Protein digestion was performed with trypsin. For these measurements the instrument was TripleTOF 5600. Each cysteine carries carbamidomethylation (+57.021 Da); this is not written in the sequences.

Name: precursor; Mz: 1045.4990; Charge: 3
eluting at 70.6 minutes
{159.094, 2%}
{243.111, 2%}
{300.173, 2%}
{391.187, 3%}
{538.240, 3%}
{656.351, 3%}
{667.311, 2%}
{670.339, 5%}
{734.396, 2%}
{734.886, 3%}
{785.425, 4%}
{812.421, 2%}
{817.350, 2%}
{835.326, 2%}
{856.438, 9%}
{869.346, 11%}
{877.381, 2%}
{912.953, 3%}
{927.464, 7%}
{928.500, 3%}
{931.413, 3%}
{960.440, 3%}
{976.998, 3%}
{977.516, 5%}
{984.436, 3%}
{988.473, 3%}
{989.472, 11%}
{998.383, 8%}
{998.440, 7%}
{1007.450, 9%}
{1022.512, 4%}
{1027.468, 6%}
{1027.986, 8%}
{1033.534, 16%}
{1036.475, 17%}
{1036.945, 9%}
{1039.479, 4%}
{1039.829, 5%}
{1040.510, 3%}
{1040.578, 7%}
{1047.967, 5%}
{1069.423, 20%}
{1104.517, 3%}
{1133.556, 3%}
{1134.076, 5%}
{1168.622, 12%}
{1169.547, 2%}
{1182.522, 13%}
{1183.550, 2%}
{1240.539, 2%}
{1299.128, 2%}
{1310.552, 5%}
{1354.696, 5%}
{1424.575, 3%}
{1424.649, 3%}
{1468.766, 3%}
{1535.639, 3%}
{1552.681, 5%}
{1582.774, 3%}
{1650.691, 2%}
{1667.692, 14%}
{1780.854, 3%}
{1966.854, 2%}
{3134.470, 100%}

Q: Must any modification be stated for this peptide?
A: No reportable modification.

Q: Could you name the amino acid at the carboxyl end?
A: K (lysine).

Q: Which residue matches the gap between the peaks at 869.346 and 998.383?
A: The peaks are 129.037 apart, matching glutamate (E) with residue mass 129.043.

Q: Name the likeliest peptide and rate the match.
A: KIEDAVEAAIQWLDQNQLAESDEFEDK (very high, 99%)

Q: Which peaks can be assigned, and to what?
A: [(159.09, "Imm-W"), (391.19, "y3"), (538.24, "y4"), (656.35, "b6"), (734.40, "b13^2"), (856.44, "b8"), (869.35, "y7"), (912.95, "b16^2"), (927.46, "b9"), (977.00, "b17^2"), (998.38, "y8"), (1033.53, "b18^2"), (1039.48, "p-H2O^3"), (1039.83, "p-NH3^3"), (1040.58, "b10"), (1047.97, "y17^2"), (1069.42, "y9"), (1104.52, "y18^2"), (1133.56, "b20^2"), (1168.62, "b11"), (1182.52, "y10"), (1299.13, "b23^2"), (1310.55, "y11"), (1354.70, "b12"), (1535.64, "y13-NH3"), (1552.68, "y13"), (1650.69, "y14-NH3"), (1667.69, "y14"), (1966.85, "y16"), (3134.47, "p")]

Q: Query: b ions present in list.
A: b6, b8, b9, b10, b11, b12, b13, b16, b17, b18, b20 and b23.

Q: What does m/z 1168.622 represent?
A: Identity of m/z 1168.622: b11 - the first 11 residues (KIEDAVEAAIQ), charge 1+.